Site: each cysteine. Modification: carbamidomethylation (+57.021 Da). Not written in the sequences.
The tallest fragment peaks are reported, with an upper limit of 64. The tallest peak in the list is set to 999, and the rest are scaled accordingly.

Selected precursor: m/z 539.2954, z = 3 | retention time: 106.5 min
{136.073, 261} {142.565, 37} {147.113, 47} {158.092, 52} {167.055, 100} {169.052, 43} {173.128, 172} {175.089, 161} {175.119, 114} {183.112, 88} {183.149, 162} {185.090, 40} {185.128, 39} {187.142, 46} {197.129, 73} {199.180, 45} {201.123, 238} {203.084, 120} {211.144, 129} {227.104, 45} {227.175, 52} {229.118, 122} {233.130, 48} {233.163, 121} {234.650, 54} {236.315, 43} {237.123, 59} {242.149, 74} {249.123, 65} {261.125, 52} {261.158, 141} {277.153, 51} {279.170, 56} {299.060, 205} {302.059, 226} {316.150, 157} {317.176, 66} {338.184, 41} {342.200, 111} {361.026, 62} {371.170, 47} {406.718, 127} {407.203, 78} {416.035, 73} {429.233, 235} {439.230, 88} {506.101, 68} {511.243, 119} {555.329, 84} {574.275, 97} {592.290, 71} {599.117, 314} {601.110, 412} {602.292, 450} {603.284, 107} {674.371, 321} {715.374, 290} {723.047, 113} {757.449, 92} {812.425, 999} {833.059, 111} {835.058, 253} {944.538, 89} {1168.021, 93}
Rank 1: SLDIIYVPLYTYR (confidence 99%)
PTMs: none
Theoretical neutral mass: 1614.8657 Da
Error: -0.8 ppm
Intensity explained: 37%
Bond coverage: 9 of 12
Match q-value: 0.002
Source protein: Thioredoxin-like fold domain-containing protein (g.16600, A0A1B6F3B2)
Neutral mass: 1614.864 Da
Explained peaks:
812.425 → y6
602.292 → y4
715.374 → y5
201.123 → b2
429.233 → b4
173.128 → a2
316.150 → b3
406.718 → y6^2
175.119 → y1
342.200 → int(LDI)
439.230 → y3
183.112 → b2-H2O
158.092 → y1-NH3
338.184 → y2

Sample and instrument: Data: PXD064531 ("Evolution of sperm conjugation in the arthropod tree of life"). Proteins were proteolysed with trypsin. Recorded on Orbitrap Fusion Lumos.